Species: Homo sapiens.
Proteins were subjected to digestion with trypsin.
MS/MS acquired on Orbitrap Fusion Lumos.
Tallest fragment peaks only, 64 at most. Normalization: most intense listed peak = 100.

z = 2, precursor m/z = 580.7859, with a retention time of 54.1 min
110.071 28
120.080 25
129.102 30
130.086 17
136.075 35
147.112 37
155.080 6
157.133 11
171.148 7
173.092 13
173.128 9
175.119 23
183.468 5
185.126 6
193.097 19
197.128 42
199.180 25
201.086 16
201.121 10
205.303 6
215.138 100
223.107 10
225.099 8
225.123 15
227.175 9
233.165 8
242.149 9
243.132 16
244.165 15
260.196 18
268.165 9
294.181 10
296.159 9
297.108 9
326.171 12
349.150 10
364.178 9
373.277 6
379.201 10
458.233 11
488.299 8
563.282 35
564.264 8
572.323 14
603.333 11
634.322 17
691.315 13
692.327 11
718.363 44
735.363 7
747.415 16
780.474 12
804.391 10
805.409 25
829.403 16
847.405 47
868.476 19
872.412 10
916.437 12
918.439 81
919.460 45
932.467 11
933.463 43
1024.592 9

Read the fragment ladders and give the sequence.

From precursor m/z 580.7859 and charge 2+, the neutral mass comes to 1159.557 Da.

y ladder, read from the C-terminal end, beginning with water plus a proton (19.018):
y1 147.112: +128.094 = K
y2 260.196: +113.084 = L/I
y3 373.277: +113.081 = L/I
y4 488.299: +115.022 = possibly D
y5 603.333: +115.034 = D
y6 718.363: +115.030 = D
y7 847.405: +129.042 = E
y8 918.439: +71.034 = A
From the last y ion up to MH+: 242.13 = perhaps E + L/I, or K + N (order unknown)

Sequence with mass gaps: [242.13 Da]AEDD[115.022 Da]LLK. Leu and Ile weigh the same, so both are written L.

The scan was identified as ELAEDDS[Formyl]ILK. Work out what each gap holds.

EL accounts for the 242.13 gap (calc. 242.127).
S[Formyl] accounts for the 115.022 gap (calc. 115.027).
Whole peptide: calculated 1159.561 Da, measured 1159.557.

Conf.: strong, 90%
Marked peaks:
ion	m/z
y(1)	147.112
y(2)	260.196
y(3)	373.277
y(4)	488.299
y(5)	603.333
y(6)	718.363
y(7)	847.405
y(8)	918.439
b(2)	243.132
y(1)-H2O	129.102
y(1)-NH3	130.086
y(7)-H2O	829.403
b(2)-H2O	225.123
b(3)-H2O	296.159
a(2)	215.138